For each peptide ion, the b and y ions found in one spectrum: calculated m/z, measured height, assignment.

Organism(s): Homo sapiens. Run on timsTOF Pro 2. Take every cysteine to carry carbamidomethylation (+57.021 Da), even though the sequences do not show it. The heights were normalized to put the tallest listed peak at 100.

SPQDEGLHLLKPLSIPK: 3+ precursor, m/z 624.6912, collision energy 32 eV
- 1428.785 41 [b13]
- 1008.682 74 [y9]
- 977.469 46 [b9]
- 895.598 61 [y8]
- 893.017 99 [y16^2]
- 864.385 69 [b8]
- 844.491 74 [y15^2]
- 780.461 57 [y14^2]
- 758.412 64 [b14^2]
- 727.326 39 [b7]
- 714.896 49 [b13^2]
- 654.419 69 [y6]
- 609.828 78 [b11^2]
- 557.220 66 [b5]
- 489.238 100 [b9^2]
- 444.282 40 [y4]
- 432.696 80 [b8^2]
- 327.713 100 [y6^2]
- 313.151 23 [b3]
- 244.166 89 [y2]

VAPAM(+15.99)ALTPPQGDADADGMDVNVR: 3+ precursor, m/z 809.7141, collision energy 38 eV
- 1164.533 59 [y23^2]
- 1091.479 68 [y10]
- 976.452 49 [y9]
- 905.415 46 [y8]
- 879.392 52 [y17^2]
- 828.868 97 [y16^2]
- 790.388 59 [y7]
- 780.341 61 [y15^2]
- 771.407 100 [b8]
- 733.366 80 [y6]
- 670.359 96 [b7]
- 667.786 81 [y13^2]
- 602.326 95 [y5]
- 557.275 74 [b6]
- 487.299 20 [y4]
- 486.238 87 [b5]

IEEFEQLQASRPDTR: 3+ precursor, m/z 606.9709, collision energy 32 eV
- 930.475 30 [y8]
- 853.411 61 [y14^2]
- 822.897 43 [b14^2]
- 802.417 38 [y7]
- 788.889 79 [y13^2]
- 776.346 40 [b6]
- 772.373 46 [b13^2]
- 731.379 8 [y6]
- 724.368 48 [y12^2]
- 650.834 54 [y11^2]
- 648.288 44 [b5]
- 586.313 36 [y10^2]
- 522.283 34 [y9^2]
- 519.245 42 [b4]
- 488.246 34 [y4]
- 465.741 35 [y8^2]
- 372.177 31 [b3]
- 276.167 100 [y2]
- 243.134 28 [b2]

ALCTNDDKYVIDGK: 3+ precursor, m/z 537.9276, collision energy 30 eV
- 1052.526 37 [y9]
- 822.472 78 [y7]
- 714.327 100 [y12^2]
- 634.312 18 [y11^2]
- 469.253 26 [y8^2]
- 432.245 38 [y4]
- 319.161 44 [y3]

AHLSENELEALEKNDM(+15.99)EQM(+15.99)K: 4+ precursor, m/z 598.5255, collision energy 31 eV
- 1055.450 26 [y8]
- 927.355 38 [y7]
- 894.432 27 [b8]
- 870.395 8 [y14^2]
- 813.312 38 [y6]
- 781.348 100 [b7]
- 749.332 43 [y12^2]
- 698.285 16 [y5]
- 684.810 37 [y11^2]
- 652.305 73 [b6]
- 649.292 50 [y10^2]
- 551.249 45 [y4]
- 538.262 20 [b5]
- 528.228 30 [y8^2]
- 512.241 47 [b9^2]
- 447.719 26 [b8^2]
- 422.207 27 [y3]
- 409.219 44 [b4]
- 322.187 76 [b3]
- 294.148 32 [y2]
- 209.103 52 [b2]

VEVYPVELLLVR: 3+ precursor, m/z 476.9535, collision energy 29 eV
- 938.603 54 [y8]
- 742.482 61 [y6]
- 613.440 74 [y5]
- 588.303 51 [b5]
- 500.355 87 [y4]
- 491.250 85 [b4]
- 387.271 100 [y3]
- 328.187 51 [b3]
- 229.118 77 [b2]

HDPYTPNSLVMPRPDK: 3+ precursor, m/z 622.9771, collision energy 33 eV
- 1025.469 79 [b9]
- 803.396 26 [b14^2]
- 743.387 100 [y6]
- 614.257 58 [b5]
- 612.346 59 [y5]
- 515.294 50 [y4]
- 253.093 92 [b2]

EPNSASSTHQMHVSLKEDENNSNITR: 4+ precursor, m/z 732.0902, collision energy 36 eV
- 1618.803 51 [y14]
- 1191.524 26 [y10]
- 1062.481 28 [y9]
- 1007.984 34 [y17^2]
- 947.454 48 [y8]
- 911.385 25 [b9]
- 878.435 56 [y15^2]
- 818.411 44 [y7]
- 809.905 88 [y14^2]
- 760.371 82 [y13^2]
- 704.369 41 [y6]
- 660.313 100 [y11^2]
- 654.275 49 [b12^2]
- 590.326 67 [y5]
- 586.247 40 [b6]
- 503.294 46 [y4]
- 389.251 59 [y3]
- 276.167 57 [y2]